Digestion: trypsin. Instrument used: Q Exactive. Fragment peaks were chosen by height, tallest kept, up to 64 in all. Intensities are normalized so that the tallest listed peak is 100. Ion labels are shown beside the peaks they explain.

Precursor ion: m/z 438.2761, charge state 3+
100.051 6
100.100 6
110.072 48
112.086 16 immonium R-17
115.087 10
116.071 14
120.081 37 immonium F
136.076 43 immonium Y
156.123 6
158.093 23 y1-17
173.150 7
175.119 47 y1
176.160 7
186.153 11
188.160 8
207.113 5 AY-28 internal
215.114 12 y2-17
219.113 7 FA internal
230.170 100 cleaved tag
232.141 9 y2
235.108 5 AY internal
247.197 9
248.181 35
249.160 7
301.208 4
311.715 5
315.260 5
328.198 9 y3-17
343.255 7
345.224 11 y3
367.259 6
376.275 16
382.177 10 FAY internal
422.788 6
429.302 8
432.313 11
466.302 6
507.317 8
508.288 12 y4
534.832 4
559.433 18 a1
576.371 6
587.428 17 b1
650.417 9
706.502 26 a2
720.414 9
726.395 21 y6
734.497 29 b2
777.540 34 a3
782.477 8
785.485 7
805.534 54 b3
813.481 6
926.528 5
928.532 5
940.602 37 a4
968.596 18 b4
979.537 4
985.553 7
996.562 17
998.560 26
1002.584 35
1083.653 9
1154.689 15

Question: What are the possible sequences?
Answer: {"[+229.1629]-K[+229.1629]FAYLGR": 0.99}